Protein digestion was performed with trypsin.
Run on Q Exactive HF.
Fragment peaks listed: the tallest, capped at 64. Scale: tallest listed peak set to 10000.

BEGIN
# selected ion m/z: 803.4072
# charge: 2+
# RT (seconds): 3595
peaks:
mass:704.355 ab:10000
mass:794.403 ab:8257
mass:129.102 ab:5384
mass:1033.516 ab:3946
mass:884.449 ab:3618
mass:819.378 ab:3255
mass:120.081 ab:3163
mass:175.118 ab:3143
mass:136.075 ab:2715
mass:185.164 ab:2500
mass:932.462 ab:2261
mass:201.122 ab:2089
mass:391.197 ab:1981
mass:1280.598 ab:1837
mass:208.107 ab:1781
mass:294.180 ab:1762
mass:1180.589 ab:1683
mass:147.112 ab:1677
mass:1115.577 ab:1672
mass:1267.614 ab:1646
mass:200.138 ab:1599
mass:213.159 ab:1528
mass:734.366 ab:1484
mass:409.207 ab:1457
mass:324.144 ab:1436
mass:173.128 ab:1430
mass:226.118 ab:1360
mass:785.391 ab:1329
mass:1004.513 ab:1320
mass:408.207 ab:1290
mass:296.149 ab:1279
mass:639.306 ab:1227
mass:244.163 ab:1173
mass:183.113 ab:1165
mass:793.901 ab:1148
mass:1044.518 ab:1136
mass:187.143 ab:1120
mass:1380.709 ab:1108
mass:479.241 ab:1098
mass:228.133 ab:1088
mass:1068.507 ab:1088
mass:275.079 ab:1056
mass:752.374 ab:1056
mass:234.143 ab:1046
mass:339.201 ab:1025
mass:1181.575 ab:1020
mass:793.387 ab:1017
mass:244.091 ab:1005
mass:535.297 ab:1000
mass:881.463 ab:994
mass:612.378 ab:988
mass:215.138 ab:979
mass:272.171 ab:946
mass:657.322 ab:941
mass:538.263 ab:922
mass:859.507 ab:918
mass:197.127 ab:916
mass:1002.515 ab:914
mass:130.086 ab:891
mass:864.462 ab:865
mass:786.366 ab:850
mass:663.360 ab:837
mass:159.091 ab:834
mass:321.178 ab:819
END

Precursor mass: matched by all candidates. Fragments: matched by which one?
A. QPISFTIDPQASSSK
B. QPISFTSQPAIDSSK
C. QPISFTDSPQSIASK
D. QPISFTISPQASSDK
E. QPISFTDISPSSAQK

Option A, QPISFTIDPQASSSK.

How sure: 99%
Identified fragments: {"y1": 147.11, "y2": 234.14, "y3": 321.18, "y4": 408.21, "y5": 479.24, "y7": 704.36, "y8": 819.38, "y9": 932.46, "y10": 1033.52, "y11": 1180.59, "y12": 1267.61, "y13": 1380.71, "b2": 226.12, "b3": 339.20, "y1-H2O": 129.10, "y1-NH3": 130.09, "b2-H2O": 208.11, "b4-NH3": 409.21, "b6-NH3": 657.32, "b8-H2O": 884.45, "b11-NH3": 1181.58, "parent-H2O^2+": 794.40, "int. IS-CO": 173.13, "int. IS-H2O": 183.11, "int. TI-CO": 187.14, "int. TI-H2O": 197.13, "int. IS": 201.12, "int. TI": 215.14, "immonium F": 120.08}